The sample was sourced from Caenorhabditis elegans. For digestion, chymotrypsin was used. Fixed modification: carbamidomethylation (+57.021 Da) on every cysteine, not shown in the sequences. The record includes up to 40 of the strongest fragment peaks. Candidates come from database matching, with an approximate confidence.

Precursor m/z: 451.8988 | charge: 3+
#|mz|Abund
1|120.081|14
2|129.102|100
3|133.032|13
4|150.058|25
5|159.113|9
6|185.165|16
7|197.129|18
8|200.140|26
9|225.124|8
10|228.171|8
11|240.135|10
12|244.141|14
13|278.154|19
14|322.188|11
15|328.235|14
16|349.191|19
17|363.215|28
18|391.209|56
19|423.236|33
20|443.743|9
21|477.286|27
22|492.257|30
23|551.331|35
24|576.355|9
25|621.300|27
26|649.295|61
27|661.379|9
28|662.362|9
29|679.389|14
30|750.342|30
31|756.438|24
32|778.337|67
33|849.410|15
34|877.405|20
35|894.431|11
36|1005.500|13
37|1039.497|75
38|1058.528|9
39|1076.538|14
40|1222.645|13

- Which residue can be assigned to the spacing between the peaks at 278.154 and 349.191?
  A residue mass of 71.037, that of alanine (A), matches the observed gap of 71.037.

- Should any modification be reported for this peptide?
  Modifications to report: none.

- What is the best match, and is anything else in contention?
  RSFEEEVKAKM
How sure: 0.99

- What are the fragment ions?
  m/z 120.081: F immonium
m/z 150.058: y1
m/z 200.140: int KA
m/z 228.171: int VK
m/z 244.141: b2
m/z 278.154: y2
m/z 328.235: int KAK
m/z 349.191: y3
m/z 363.215: a3
m/z 391.209: b3
m/z 477.286: y4
m/z 576.355: y5
m/z 621.300: a5
m/z 649.295: b5
m/z 750.342: a6
m/z 778.337: b6
m/z 849.410: a7
m/z 877.405: b7
m/z 1005.500: b8
m/z 1058.528: b9-18
m/z 1076.538: b9